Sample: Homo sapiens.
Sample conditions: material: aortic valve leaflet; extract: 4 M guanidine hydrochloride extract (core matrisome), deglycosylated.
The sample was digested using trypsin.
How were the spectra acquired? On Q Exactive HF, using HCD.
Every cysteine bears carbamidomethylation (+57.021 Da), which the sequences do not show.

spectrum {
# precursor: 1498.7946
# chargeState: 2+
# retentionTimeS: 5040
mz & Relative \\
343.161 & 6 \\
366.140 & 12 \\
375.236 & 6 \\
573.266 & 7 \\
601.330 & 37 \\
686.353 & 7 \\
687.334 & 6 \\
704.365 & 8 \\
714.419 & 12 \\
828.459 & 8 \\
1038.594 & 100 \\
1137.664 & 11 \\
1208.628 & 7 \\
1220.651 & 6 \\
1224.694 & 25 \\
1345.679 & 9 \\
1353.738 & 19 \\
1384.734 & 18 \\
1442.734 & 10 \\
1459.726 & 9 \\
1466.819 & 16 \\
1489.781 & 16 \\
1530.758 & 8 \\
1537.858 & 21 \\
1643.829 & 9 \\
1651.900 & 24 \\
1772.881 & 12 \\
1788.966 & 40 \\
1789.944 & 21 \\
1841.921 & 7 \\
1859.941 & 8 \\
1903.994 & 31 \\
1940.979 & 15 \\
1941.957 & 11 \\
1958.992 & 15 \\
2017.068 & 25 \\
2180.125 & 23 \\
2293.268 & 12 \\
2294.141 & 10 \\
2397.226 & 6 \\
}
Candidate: LN(+0.98)NLTFLYLDHNALESVPLNLPESLR - good, 90%; LNN(+0.98)LTFLYLDHNALESVPLNLPESLR - speculative, 5%
The fragments leave the site open.
Modifications: deamidation on N2
Formula: C136H214N34O42
Theoretical neutral mass: 2995.5655 Da
Mass error: +3.1 ppm
Protein: Mimecan (OGN, P20774)
Organism: Homo sapiens
Peak assignments, taking the likeliest candidate: 343.161 = b3; 375.236 = y3; 601.330 = y5; 686.353 = b6-H2O; 687.334 = b6-NH3; 704.365 = b6; 714.419 = y6; 828.459 = y7; 1038.594 = y9; 1137.664 = y10; 1208.628 = b10; 1220.651 = y21++; 1224.694 = y11; 1345.679 = b11; 1353.738 = y12; 1384.734 = y24++; 1459.726 = b12; 1466.819 = y13; 1489.781 = prec-H2O++; 1530.758 = b13; 1537.858 = y14; 1643.829 = b14; 1651.900 = y15; 1772.881 = b15; 1788.966 = y16; 1841.921 = b16-H2O; 1903.994 = y17; 1940.979 = b17-H2O; 1941.957 = b17-NH3; 1958.992 = b17; 2017.068 = y18; 2180.125 = y19